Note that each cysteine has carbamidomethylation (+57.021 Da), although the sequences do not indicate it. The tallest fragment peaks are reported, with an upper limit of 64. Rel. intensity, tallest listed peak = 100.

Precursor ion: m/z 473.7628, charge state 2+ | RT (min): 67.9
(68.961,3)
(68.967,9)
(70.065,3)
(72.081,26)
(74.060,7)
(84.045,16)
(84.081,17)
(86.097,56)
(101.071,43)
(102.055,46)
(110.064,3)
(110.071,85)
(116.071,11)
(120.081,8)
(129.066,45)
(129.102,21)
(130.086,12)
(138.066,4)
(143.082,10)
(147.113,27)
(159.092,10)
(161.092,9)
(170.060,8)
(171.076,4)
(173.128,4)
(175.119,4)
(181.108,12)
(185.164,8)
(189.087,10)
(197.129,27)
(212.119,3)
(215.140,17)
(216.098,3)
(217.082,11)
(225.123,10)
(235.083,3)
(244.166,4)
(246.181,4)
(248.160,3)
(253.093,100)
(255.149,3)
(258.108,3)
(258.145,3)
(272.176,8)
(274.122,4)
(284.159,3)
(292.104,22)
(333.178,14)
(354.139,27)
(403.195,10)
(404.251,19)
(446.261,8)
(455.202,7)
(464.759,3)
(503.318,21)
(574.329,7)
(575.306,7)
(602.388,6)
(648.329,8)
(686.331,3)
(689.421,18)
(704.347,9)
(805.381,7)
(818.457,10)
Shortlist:
1) GAESVVSAVK (prob. 99%)
Elemental formula: C40H71N11O15
Error: -2.2 ppm
Intensity explained: 36%
Bonds covered: 7 of 9
Explained peaks: [(147.113, "y1"), (246.181, "y2"), (404.251, "y4"), (503.318, "y5"), (602.388, "y6"), (689.421, "y7"), (818.457, "y8"), (129.066, "b2"), (258.108, "b3"), (129.102, "y1-H2O"), (130.086, "y1-NH3"), (101.071, "a2"), (464.759, "precursor-H2O²⁺"), (258.145, "int VSA"), (72.081, "imm. V"), (84.045, "imm. E-H2O"), (84.081, "imm. K-NH3"), (102.055, "imm. E")]

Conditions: The sample derives from Caenorhabditis elegans. Young adult worms sonicated in PTS buffer; biotinylated proteins enriched on streptavidin agarose; reduced, alkylated, trypsin digested, detergent removed, C18 desalted. Sample conditions: material: whole animals, neuronal proteins labelled by TurboID; genotype: pan-neuronal pkc-1(A160E) gain of function; pan-neuronal TurboID; time: young adult; extract: streptavidin-enriched proteins, total peptides. Proteins were proteolysed with trypsin. Recorded with HCD fragmentation (instrument: Q Exactive HF).